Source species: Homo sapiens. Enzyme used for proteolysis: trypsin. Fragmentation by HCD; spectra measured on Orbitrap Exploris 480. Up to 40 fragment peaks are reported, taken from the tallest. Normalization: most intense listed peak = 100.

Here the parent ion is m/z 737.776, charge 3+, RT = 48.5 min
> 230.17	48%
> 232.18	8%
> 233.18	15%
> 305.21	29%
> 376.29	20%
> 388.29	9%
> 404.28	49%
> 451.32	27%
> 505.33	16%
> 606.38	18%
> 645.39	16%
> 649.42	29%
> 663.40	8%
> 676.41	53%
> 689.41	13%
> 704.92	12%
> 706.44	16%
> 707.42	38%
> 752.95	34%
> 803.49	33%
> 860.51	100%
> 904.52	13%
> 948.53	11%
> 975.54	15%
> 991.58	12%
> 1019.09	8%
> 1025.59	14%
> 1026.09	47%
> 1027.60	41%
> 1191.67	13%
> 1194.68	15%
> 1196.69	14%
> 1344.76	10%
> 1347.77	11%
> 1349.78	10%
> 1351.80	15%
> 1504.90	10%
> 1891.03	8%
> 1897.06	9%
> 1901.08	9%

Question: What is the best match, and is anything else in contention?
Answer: (+304.21)-VTTTPK(+304.21)N(+0.98)GPGPTK(+304.21)
Chance of being right: 99%

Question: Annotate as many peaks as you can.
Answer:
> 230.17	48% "none"
> 232.18	8% "none"
> 233.18	15% "none"
> 305.21	29% "intact tag"
> 376.29	20% "a1"
> 388.29	9% "none"
> 404.28	49% "b1"
> 451.32	27% "y1"
> 505.33	16% "b2"
> 606.38	18% "b3"
> 645.39	16% "PK(+304.21)N(+0.98) internal"
> 649.42	29% "y3"
> 663.40	8% "none"
> 676.41	53% "b7++"
> 689.41	13% "b4-H2O"
> 704.92	12% "b8++"
> 706.44	16% "y4"
> 707.42	38% "b4"
> 752.95	34% "y9++"
> 803.49	33% "y5"
> 860.51	100% "y6"
> 904.52	13% "y12++"
> 948.53	11% "none"
> 975.54	15% "y7"
> 991.58	12% "none"
> 1019.09	8% "none"
> 1025.59	14% "none"
> 1026.09	47% "none"
> 1027.60	41% "none"
> 1191.67	13% "none"
> 1194.68	15% "none"
> 1196.69	14% "none"
> 1344.76	10% "none"
> 1347.77	11% "none"
> 1349.78	10% "none"
> 1351.80	15% "b7"
> 1504.90	10% "y9"
> 1891.03	8% "none"
> 1897.06	9% "none"
> 1901.08	9% "none"